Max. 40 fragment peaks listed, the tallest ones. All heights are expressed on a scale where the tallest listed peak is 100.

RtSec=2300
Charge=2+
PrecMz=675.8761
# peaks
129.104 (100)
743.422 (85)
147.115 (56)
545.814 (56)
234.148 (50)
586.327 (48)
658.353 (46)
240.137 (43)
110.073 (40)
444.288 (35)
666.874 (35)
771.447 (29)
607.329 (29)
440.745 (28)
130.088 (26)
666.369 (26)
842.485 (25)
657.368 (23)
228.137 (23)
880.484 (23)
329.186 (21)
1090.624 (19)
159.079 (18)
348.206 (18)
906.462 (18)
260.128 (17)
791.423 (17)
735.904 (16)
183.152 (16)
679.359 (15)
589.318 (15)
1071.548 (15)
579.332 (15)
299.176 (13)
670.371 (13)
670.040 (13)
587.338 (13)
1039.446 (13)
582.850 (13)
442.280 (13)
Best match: TGTPIHPMAPLSK via the M+1 peak - high, 90%
Mods: none
Elemental formula: C60H100N16O17S
Monoisotopic mass: 1348.7173 Da
Share of listed intensity explained: 63%
Measured neutral mass: 1349.738 Da (M+1 peak)
Identified fragments: 147.115 [y1]; 234.148 [y2]; 444.288 [y4]; 743.422 [y7]; 880.484 [y8]; 440.745 [y8^2+]; 1090.624 [y10]; 545.814 [y10^2+]; 159.079 [b2]; 260.128 [b3]; 607.329 [b6]; 906.462 [b9]; 129.104 [y1-H2O]; 130.088 [y1-NH3]; 587.338 [y11-H2O^2+]; 589.318 [b6-H2O]; 579.332 [a6]; 666.369 [precursor-H2O^2+]; 348.206 [int. PIH]; 110.073 [imm(H)]; 666.874 [precursor-H2O^2+ 13C]
Apparently also in the isolation window: EKAVQLASEDLAGKPDNIK (3+), giving 329.186 [b3]; 586.327 [y5]; 771.447 [y7]; 842.485 [y8]; 1071.548 [b10]

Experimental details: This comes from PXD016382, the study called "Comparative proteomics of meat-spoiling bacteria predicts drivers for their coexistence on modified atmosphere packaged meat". Sample details: material: bacterial cells; medium: meat simulation medium; time: exponential growth phase. Protein digestion was performed with trypsin. The spectra come from Q Exactive HF-X, and fragmentation was by HCD.